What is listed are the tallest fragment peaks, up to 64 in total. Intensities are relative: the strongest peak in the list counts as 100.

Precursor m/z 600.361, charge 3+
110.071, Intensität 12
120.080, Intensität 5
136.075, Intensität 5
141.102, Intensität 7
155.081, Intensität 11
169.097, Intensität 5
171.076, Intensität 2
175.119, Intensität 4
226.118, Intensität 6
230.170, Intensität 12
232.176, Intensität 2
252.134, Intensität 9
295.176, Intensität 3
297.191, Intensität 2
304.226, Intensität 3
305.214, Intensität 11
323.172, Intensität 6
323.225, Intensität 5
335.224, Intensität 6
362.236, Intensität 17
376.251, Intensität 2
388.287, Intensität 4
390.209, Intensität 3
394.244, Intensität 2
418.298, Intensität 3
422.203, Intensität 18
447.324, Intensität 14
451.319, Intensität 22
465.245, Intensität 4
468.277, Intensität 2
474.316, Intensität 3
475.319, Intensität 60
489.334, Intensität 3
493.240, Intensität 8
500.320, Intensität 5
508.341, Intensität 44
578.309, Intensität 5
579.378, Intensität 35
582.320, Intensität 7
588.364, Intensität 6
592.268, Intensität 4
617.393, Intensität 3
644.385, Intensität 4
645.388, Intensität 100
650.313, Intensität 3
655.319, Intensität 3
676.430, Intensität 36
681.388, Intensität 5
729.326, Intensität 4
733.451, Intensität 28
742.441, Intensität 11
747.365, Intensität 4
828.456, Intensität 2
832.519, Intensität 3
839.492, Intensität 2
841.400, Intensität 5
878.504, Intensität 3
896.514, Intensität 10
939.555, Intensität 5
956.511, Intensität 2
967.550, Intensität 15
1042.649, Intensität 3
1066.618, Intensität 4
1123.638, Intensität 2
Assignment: [TMTpro]-GLP[Oxidation]GPPGAVGPAGK[TMTpro]
Estimated probability: 90%
Elemental formula: C69[13C]14H137N17[15N]4O22 | Calculated mass: 1798.0598 Da | Explained intensity: 78% | Bond coverage: 13 of 13 | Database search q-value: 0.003 | Source protein: Collagen alpha-1(I) chain (Col1a1, P11087) | Residues: 588-601 | Organism: Mus musculus | Neutral mass: 1798.061 Da | Order not shown by the fragments: none
Peak annotations: 451.32 = y1 | 508.34 = y2 | 579.38 = y3 | 676.43 = y4 | 733.45 = y5 | 832.52 = y6 | 362.24 = b1 | 475.32 = b2 | 588.36 = b3 | 645.39 = b4 | 742.44 = b5 | 839.49 = b6 | 896.51 = b7 | 967.55 = b8 | 1066.62 = b9 | 1123.64 = b10 | 878.50 = b7-H2O | 447.32 = a2 | 617.39 = a4 | 939.56 = a8 | 141.10 = internal PA-CO | 155.08 = internal GP | 169.10 = internal PA | 171.08 = internal P[Oxidation]G | 226.12 = internal PGA | 252.13 = internal GPP | 323.17 = internal PPGA | 422.20 = internal P[Oxidation]GPPG | 493.24 = internal P[Oxidation]GPPGA | 305.21 = tag ion

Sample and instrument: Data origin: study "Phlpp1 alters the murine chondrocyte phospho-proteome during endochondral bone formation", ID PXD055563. The sample was prepared from Mus musculus. Recorded for this sample: material: chondrocytes; extract: total protein (unenriched); fraction: 11. Peptides were produced with trypsin as the protease. The instrument used was Orbitrap Fusion Lumos.